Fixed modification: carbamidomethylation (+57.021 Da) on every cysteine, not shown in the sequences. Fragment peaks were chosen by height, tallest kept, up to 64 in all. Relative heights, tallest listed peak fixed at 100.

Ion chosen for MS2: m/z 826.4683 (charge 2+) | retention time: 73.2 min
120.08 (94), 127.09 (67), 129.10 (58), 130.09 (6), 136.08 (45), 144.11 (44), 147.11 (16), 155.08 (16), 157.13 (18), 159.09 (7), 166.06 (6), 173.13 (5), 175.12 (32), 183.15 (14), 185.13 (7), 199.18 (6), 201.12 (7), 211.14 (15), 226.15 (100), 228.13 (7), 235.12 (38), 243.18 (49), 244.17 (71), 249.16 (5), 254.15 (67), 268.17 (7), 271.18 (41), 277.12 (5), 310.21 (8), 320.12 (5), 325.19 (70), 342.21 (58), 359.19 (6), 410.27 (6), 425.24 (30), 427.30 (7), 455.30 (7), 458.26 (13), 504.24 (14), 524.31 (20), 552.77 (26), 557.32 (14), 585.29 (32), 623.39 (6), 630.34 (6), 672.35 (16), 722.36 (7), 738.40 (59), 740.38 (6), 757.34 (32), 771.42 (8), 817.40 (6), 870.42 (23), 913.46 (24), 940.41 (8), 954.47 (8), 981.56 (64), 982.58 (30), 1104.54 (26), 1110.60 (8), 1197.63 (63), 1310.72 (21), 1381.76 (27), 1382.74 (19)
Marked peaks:
- 226.15: y(2)-H2O+
- 244.17: y(2)+
- 325.19: b(3)-NH3+
- 254.15: b(2)-NH3+
- 981.56: y(9)+
- 1197.63: y(11)+
- 342.21: b(3)+
- 129.10: y(1)-H2O+
- 243.18: a(2)+
- 144.11: a(1)+
- 271.18: b(2)+
- 425.24: int(PLVD)
- 1381.76: y(13)+
- 1310.72: y(12)+
- 524.31: int(PLVDV)
- 157.13: int(AI-CO)
- 147.11: y(1)+
- 672.35: y(6)+
- 211.14: int(PL)
- 557.32: y(5)+
- 183.15: int(PL-CO)
- 458.26: y(4)+
- 310.21: int(PLV)
- 1110.60: y(10)+
- 771.42: y(7)+
- 427.30: a(4)+
- 185.13: int(AI)
- 455.30: b(4)+
- 201.12: int(IS)
- 359.19: y(3)+
- 130.09: y(1)-NH3+
- 173.13: int(IS-CO)
First choice: K[+43.0058]VAISEPLVDVVDPK (prob. 0.90)
Modified residues: carbamylation on K1 | Formula: C74H126N18O24 | Calculated mass: 1650.9192 Da | Mass error: +1.7 ppm | Bonds covered: 12 of 14 | Observed mass: 1650.922 Da

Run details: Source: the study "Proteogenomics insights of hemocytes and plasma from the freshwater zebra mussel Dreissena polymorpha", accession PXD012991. The specimen is from Dreissena polymorpha. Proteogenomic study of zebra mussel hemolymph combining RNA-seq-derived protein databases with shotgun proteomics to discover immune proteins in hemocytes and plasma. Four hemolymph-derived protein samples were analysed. Proteins were subjected to digestion with trypsin. Spectra were acquired on Q Exactive.